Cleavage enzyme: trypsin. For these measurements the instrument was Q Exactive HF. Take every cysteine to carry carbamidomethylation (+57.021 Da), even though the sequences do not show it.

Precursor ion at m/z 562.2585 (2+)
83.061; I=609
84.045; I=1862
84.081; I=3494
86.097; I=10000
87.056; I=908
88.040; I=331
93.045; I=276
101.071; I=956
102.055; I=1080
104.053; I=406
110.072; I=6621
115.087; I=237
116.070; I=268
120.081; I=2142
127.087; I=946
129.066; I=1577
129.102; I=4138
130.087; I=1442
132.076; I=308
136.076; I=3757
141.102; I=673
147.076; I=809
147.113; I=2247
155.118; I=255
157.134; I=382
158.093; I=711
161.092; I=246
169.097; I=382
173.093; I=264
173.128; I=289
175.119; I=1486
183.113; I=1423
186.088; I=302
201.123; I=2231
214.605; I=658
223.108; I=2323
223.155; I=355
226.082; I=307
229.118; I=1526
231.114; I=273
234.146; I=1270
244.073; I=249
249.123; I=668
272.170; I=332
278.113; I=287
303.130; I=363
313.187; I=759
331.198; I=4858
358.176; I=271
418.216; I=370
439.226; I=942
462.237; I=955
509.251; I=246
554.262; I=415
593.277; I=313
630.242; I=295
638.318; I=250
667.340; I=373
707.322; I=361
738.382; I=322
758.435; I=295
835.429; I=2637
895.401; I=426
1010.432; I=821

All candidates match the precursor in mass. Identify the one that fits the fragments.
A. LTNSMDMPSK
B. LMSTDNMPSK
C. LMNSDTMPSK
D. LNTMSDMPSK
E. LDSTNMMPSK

Which one? E, LDSTNMMPSK. Compare the matched b and y ions: 5 for A, 5 for B, 5 for C, 5 for D and 9 for E.

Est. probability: 99%
Assignments: 84.081 imm(K-NH3), 86.097 imm(L/I), 87.056 imm(N), 88.040 imm(D), 104.053 imm(M), 129.102 y_1-H2O, 130.087 y_1-NH3, 147.113 y_1, 201.123 a_2, 229.118 b_2, 234.146 y_2, 303.130 STN internal, 313.187 y_3-H2O, 331.198 y_3, 462.237 y_4, 593.277 y_5, 707.322 y_6, 895.401 y_8, 1010.432 y_9